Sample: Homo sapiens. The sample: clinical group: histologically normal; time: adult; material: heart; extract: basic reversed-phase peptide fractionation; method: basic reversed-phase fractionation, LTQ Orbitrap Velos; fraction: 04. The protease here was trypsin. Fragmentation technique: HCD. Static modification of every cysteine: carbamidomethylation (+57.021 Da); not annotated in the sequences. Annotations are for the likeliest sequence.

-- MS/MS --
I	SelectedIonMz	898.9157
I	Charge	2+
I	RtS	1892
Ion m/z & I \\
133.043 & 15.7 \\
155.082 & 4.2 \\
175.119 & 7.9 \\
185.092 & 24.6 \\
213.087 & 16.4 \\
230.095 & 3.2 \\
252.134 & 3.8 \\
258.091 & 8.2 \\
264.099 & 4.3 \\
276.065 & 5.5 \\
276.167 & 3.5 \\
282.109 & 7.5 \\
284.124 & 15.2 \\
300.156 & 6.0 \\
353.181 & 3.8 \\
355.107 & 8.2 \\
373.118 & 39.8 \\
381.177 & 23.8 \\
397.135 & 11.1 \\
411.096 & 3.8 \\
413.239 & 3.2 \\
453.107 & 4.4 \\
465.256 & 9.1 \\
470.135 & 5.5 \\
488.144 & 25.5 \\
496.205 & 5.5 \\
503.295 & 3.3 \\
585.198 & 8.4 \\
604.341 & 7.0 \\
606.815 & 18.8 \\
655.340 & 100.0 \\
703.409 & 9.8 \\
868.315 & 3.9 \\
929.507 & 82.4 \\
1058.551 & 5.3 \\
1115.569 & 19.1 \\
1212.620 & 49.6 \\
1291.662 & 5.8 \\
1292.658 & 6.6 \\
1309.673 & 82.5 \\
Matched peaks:
  175.119 y1 +R
  276.167 y2 +T
  503.295 y4 +NI
  604.341 y5 +T
  703.409 y6 +V
  929.507 y8 +PE
  465.256 y8++
  1058.551 y9 +Q(+0.98)
  1115.569 y10 +G
  1212.620 y11 +P
  606.815 y11++
  1309.673 y12 +P
  655.340 y12++
  213.087 b2 +DP
  373.118 b3 +C
  488.144 b4 +D
  585.198 b5 +P
  868.315 b8 +PGQ(+0.98)
  1291.662 y12-H2O
  1292.658 y12-NH3
  355.107 b3-H2O
  470.135 b4-H2O
  185.092 a2
  155.082 PG internal
  230.095 PC-CO internal
  252.134 PPG internal
  258.091 PC internal
  276.065 CD internal
  284.124 PGQ(+0.98) internal
  381.177 PPGQ(+0.98) internal
  133.043 C(cam) immonium
Putative peptide: DPCDPPGQ(+0.98)PEVTNITR
Chance of being right: 99%
Runners-up: n/a
Mods: deamidation on Q8
Formula: C74H117N21O29S
Calculated mass: 1795.8047 Da
Share of listed intensity explained: 93%
Backbone bonds with an ion: 12 of 15
Organism: Homo sapiens
Precursor neutral mass: 1795.817 Da
Order not fixed by the main ion series: D1-P2, P9-E10, N13-I14